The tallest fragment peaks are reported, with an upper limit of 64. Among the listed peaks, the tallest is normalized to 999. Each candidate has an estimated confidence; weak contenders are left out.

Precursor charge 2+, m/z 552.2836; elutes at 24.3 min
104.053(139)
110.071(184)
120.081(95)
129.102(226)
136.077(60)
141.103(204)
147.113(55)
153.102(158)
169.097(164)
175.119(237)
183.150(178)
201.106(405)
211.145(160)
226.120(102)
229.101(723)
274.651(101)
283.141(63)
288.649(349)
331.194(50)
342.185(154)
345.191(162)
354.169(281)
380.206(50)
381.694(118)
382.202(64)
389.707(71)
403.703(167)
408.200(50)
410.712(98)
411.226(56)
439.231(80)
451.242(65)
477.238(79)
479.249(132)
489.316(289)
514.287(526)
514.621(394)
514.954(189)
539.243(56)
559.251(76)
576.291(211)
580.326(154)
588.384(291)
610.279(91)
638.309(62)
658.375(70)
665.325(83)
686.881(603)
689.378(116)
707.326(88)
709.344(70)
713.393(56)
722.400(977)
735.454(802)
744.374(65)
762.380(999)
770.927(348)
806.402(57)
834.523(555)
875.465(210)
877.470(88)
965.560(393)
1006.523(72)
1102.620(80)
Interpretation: PMLPGEFQGK
Match probability: 0.60
Observed mass: 1102.553 Da
Fragment annotation: 762.380 [y(7)]; 229.101 [b(2)]; 201.106 [a(2)]; 129.102 [y(1)-H2O]; 875.465 [y(8)]; 342.185 [b(3)]; 104.053 [M immonium]; 381.694 [y(7)^2]; 120.081 [F immonium]; 665.325 [y(6)]; 559.251 [int(PGEFQ)]; 744.374 [y(7)-H2O]; 147.113 [y(1)]

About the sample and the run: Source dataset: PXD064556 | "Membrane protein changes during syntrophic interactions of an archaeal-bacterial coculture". The study's record names Nitratidesulfovibrio vulgaris str. Hildenborough and Methanococcus maripaludis S2. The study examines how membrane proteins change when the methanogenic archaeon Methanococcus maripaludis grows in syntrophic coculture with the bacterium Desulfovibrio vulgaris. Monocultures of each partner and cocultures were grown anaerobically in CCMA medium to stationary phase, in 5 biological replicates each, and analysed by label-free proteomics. Recorded for this sample: treatment: monoculture; material: whole cells; medium: CCMA medium, anaerobic, 37 °C; time: stationary phase. Proteins were cut into peptides with trypsin. The measurements used Orbitrap Exploris 480 as the mass spectrometer and HCD for fragmentation.